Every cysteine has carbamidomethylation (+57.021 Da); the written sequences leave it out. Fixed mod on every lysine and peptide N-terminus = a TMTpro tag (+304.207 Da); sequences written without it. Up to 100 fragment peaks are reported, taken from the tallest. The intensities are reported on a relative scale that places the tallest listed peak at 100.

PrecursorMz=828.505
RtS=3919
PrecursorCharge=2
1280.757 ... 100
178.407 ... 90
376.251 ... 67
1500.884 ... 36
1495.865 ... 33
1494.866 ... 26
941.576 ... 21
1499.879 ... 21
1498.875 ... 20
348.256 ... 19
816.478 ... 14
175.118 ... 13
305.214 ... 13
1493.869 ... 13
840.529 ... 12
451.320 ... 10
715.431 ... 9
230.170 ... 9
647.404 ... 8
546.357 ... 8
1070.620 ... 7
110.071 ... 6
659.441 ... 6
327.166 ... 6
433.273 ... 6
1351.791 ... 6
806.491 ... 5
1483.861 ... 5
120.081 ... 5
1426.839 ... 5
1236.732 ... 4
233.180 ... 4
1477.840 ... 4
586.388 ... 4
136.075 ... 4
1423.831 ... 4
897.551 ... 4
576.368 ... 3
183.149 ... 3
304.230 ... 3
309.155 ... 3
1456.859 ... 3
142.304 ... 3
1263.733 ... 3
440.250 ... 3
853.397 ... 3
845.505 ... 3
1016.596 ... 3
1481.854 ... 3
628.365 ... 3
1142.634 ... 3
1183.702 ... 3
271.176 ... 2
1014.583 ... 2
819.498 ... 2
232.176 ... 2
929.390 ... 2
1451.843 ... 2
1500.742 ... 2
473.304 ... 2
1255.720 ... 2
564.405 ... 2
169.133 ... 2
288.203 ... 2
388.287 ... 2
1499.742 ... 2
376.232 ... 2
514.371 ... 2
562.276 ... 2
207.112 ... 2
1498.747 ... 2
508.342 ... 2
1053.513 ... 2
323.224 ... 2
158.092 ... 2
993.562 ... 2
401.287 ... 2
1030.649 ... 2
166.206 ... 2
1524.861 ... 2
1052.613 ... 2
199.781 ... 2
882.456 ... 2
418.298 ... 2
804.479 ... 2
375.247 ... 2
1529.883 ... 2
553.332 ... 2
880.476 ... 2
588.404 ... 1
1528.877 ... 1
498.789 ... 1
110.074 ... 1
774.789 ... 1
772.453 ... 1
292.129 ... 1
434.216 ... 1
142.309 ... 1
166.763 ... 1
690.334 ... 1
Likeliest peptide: APLETPTQLLLR (99%)
PTMs: only the fixed ones
Calculated mass: 1654.9942 Da
Bond coverage: 10 of 11
Organism: Homo sapiens
Fragment matches:
158.092  y1-NH3
175.118  y1
271.176  y2-NH3
288.203  y2
305.214  intact tag
309.155  PTQ-H2O internal
327.166  PTQ internal
348.256  a1
376.251  b1
401.287  y3
440.250  PTQL internal
473.304  b2
514.371  y4
553.332  PTQLL internal
586.388  b3
715.431  b4
816.478  b5
819.498  prec-H2O^2+
840.529  y7
941.576  y8
1014.583  b7
1052.613  y9-H2O
1070.620  y9
1142.634  b8
1183.702  y10
1255.720  b9
1263.733  y11-NH3
1280.757  y11

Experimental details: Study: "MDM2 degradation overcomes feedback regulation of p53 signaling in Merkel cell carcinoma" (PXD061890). Organism of origin: Homo sapiens. For digestion, trypsin was used. Spectra from Orbitrap Fusion Lumos, fragmentation method HCD.